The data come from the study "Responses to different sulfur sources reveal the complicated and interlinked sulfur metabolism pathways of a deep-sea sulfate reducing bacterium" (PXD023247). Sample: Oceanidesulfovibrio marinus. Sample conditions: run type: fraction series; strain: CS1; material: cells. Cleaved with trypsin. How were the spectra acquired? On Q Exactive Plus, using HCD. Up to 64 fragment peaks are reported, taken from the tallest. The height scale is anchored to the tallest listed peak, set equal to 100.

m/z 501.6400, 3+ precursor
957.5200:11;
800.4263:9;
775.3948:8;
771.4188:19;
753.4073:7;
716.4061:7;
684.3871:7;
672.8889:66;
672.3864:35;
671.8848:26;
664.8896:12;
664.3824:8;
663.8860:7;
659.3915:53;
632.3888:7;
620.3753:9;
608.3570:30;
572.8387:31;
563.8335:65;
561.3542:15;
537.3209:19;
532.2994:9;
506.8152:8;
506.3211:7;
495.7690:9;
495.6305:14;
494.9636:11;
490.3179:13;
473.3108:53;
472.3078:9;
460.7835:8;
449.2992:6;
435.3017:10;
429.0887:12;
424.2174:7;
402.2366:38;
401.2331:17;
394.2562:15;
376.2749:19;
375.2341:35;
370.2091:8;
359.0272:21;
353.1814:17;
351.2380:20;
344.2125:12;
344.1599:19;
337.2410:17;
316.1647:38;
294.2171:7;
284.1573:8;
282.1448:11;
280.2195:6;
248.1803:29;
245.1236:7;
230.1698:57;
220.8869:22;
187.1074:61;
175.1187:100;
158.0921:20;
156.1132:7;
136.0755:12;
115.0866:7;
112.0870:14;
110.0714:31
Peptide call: [TMT6plex]-K[TMT6plex]AESAAGAALR, confident, 99%
Modified residues: a TMT 6/10/11-plex tag on the N-terminus and a TMT 6/10/11-plex tag on K1
Monoisotopic mass: 1501.8982 Da
Bond coverage: 6 of 10
Protein: Malonyl CoA-acyl carrier protein transacylase (E8L03_00730, A0ABX6NAB1)
Residues: 38-48
Species: Oceanidesulfovibrio marinus
Precursor neutral mass: 1501.898 Da
Residues the ladder does not order: A2-E3, S4-G7
Peaks accounted for:
| m/z | ion |
|---|---|
| 112.09 | imm R-NH3 |
| 158.09 | y1-NH3 |
| 175.12 | y1 |
| 230.17 | cleaved tag |
| 294.22 | b1²⁺ |
| 394.26 | b3²⁺ |
| 495.63 | p-H2O³⁺ |
| 537.32 | b7²⁺ |
| 563.83 | b8-H2O²⁺ |
| 572.84 | b8²⁺ |
| 608.36 | b9²⁺ |
| 716.41 | y8 |